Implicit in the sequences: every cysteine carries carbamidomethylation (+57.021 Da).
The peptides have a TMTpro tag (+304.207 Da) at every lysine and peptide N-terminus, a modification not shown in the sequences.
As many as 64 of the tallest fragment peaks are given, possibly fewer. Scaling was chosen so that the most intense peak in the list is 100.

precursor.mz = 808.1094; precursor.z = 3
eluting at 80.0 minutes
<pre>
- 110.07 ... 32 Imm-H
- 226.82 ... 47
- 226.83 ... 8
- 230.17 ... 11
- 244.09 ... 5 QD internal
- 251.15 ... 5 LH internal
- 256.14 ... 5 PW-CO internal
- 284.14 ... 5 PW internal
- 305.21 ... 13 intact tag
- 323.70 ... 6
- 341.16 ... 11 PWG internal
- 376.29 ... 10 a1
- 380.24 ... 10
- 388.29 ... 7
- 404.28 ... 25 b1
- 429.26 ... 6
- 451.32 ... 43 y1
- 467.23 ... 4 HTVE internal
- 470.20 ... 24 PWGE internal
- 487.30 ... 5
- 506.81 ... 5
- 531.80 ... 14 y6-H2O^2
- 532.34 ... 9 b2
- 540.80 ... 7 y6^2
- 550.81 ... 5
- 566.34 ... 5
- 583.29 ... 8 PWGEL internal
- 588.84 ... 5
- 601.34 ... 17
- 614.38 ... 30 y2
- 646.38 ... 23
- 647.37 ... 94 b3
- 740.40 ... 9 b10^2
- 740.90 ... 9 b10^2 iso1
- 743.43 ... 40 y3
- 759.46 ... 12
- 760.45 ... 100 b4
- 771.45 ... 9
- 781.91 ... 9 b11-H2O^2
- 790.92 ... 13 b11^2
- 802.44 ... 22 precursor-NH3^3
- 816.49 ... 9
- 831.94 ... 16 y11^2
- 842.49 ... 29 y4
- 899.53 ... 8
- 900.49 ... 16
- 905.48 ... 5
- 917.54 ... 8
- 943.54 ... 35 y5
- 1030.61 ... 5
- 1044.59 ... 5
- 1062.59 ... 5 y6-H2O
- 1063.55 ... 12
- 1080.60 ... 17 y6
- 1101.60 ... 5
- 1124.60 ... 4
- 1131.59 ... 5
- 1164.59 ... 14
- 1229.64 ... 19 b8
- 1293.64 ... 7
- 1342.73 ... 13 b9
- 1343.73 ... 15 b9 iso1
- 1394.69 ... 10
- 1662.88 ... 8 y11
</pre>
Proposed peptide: VQDIPWGELHTVEYK, 99%
PTMs: only the fixed ones
Elemental formula: C100[13C]14H174N22[15N]4O31
Intensity explained: 71%
Bond coverage: 11 of 14
Protein match: Penicillin G acylase (Bd2313, Q6MKS0)
Location: 618-632
Taxon: Bdellovibrio bacteriovorus
Order not shown by the fragments: P5-E8
Probably co-isolated: VNQIGTLTETYEAVNLAQR (3+), giving 487.30: y4; 601.34: y5; 646.38: b3; 759.46: b4; 771.45: y7; 816.49: b5; 900.49: y8; 917.54: b6; 1063.55: y9; 1164.59: y10; 1293.64: y11; 1394.69: y12

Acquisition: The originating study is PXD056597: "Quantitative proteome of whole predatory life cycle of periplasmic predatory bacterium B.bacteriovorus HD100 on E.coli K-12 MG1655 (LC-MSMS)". Sampled organism(s): Bdellovibrio bacteriovorus HD100. Sample details: strain: HD100 and K-12 MG1655; material: cell pellet; genotype: wild type; medium: Ca/HEPES buffer. Enzymatic digestion was performed using trypsin. Instrument: Orbitrap Fusion Lumos.